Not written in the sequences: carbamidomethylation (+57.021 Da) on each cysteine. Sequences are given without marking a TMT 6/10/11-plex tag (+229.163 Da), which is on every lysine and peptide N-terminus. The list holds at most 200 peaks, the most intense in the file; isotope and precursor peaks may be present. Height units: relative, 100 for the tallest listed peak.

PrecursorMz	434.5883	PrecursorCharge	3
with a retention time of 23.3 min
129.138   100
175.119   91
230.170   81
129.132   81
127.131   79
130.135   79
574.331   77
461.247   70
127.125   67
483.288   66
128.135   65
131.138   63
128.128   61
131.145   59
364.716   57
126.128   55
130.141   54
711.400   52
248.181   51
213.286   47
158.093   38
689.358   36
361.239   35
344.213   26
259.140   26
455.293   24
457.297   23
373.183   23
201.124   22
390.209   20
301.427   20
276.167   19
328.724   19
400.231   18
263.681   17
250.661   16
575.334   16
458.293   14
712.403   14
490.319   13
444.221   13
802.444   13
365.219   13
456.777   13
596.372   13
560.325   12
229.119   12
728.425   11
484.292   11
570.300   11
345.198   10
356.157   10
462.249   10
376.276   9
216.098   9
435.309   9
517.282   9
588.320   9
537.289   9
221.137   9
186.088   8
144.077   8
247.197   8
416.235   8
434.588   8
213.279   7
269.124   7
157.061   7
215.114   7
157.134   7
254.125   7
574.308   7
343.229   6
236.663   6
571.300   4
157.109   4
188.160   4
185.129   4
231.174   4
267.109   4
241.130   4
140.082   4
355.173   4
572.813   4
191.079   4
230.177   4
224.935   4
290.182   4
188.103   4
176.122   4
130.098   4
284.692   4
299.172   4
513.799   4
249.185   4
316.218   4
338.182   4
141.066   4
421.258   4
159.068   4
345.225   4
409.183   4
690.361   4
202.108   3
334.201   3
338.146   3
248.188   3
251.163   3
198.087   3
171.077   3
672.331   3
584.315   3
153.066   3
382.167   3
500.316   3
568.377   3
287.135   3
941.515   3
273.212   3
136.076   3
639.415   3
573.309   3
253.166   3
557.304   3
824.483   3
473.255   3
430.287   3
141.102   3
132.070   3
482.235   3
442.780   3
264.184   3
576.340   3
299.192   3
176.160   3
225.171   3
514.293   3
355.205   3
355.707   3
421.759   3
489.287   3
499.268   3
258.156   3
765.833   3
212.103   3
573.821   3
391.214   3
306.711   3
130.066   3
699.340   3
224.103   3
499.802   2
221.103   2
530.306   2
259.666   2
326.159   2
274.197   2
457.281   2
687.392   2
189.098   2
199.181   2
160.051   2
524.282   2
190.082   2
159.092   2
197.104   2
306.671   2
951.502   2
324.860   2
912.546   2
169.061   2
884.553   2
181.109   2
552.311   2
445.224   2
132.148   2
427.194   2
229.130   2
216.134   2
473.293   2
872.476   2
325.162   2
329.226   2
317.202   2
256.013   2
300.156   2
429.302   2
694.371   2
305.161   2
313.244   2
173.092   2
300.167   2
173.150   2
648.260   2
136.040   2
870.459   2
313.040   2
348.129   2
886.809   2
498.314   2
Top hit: NRIDIANTR (confident, 99%)
Precursor error: +1.3 ppm
Explained intensity: 71%
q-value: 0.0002
Protein match: Synaptosomal-associated protein 23 (Snap23, O09044)
Precursor neutral mass: 1300.743 Da
Order taken from the database: none
Explained peaks: y1 = 175.119, y2 = 276.167, y3 = 390.209, y4 = 461.247, y5 = 574.331, y6 = 689.358, y7 = 802.444, b1 = 344.213, b2 = 500.316, b2++ = 250.661, b4 = 728.425, b4++ = 364.716, b5++ = 421.258, b6 = 912.546, b6++ = 456.777, b7++ = 513.799, y1-H2O = 157.109, y1-NH3 = 158.093, y2-H2O = 258.156, y2-NH3 = 259.140, y3-NH3 = 373.183, y4-NH3 = 444.221, y5-NH3 = 557.304, y6-NH3 = 672.331, y8-NH3 = 941.515, b2-NH3 = 483.288, b3-NH3 = 596.372, b4-NH3 = 711.400, b5-NH3 = 824.483, a1 = 316.218, a6 = 884.553, parent+++ = 434.588, internal-IA-CO = 157.134, internal-IA = 185.129, internal-AN = 186.088, internal-NT-CO = 188.103, internal-NT-H2O = 198.087, internal-ID-CO = 201.124, internal-NT = 216.098, internal-ID = 229.119, internal-ANT-H2O = 269.124, internal-ANT = 287.135, internal-IAN = 299.172, internal-DIA = 300.156, cleaved tag = 230.170, reporter = 126.128, reporter = 127.125, reporter = 127.131, reporter = 128.128, reporter = 128.135, reporter = 129.132, reporter = 129.138, reporter = 130.135, reporter = 130.141, reporter = 131.138, reporter = 131.145, reporter isotope = 132.148, y1 isotope = 176.122, cleaved tag isotope = 231.174, b2++ isotope = 251.163, b4++ isotope = 365.219, y3 isotope = 391.214, b5++ isotope = 421.759, y4-NH3 isotope = 445.224, b6++ isotope = 457.281, y4 isotope = 462.249, b2-NH3 isotope = 484.292, y5 isotope = 575.334, y5 2nd isotope = 576.340, y6 isotope = 690.361, b4-NH3 isotope = 712.403

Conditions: The sample material stems from Mus musculus. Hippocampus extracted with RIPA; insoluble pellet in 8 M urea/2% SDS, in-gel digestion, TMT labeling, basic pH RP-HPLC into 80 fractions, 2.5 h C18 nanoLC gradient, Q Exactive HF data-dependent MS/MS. Recorded for this sample: run type: fraction series; material: hippocampus; time: 12 months of age; extract: RIPA-insoluble fraction (8 M urea, 2% SDS); tmt mix: wild type and N40K transgenic; fraction: 36. Enzyme used for proteolysis: trypsin. How were the spectra acquired? On Q Exactive HF, using HCD.